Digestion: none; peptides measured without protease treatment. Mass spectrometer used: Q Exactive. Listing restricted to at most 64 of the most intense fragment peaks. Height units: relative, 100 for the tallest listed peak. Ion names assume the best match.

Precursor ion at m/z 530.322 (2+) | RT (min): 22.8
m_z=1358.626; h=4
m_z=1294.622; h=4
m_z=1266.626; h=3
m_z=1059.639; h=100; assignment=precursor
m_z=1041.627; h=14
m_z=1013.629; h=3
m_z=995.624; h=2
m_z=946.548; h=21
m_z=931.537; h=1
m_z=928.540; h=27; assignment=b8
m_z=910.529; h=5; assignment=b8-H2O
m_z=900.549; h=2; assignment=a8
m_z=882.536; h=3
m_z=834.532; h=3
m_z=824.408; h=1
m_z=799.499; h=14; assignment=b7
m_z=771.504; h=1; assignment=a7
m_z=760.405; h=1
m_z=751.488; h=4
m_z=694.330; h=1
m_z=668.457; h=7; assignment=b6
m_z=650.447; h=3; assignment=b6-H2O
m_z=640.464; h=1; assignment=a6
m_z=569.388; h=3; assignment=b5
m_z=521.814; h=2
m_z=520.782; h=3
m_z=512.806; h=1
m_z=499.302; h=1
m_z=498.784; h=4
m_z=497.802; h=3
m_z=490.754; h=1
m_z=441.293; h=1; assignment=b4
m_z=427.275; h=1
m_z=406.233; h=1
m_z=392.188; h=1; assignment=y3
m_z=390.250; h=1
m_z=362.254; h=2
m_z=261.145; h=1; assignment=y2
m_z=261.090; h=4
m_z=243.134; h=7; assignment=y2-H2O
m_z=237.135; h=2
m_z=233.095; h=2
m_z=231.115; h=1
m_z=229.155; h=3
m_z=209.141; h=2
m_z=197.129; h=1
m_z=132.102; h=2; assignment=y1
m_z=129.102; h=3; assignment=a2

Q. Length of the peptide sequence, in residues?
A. Residue count: 9.

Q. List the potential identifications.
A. {"GVRKKVMEL": "very strong"}

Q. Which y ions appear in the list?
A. y1, y2 and y3.